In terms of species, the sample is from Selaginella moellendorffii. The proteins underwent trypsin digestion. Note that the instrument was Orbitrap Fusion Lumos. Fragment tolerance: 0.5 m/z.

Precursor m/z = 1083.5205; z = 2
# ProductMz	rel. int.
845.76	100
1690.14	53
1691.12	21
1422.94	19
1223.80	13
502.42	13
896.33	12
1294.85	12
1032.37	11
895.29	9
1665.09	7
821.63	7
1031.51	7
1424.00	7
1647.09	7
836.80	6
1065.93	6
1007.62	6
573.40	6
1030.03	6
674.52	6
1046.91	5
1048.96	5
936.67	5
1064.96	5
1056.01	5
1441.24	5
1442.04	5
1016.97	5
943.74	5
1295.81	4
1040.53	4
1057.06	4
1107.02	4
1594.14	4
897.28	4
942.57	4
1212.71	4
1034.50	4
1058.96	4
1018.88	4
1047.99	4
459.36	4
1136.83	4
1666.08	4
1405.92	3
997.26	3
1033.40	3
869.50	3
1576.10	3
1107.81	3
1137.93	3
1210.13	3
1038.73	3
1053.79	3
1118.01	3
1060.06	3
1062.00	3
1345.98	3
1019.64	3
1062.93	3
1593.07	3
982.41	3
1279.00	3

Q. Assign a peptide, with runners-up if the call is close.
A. FETVPGIQASEADFTAPETR
Match probability: 99%

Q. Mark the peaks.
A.
845.76	y16++
1690.14	y16
1691.12	y16 isotope
1422.94	y13
1223.80	y11
502.42	y4
1294.85	y12
895.29	y17++
1665.09	b16
821.63	y7
1424.00	y13 isotope
1647.09	b16-H2O
1007.62	y9
573.40	y5
674.52	y6
936.67	y8
943.74	b9
1295.81	y12 isotope
1594.14	b15
1212.71	b12-H2O
459.36	b4-H2O
1136.83	y10
1666.08	b16 isotope
1405.92	y13-NH3
1345.98	b13
1593.07	y15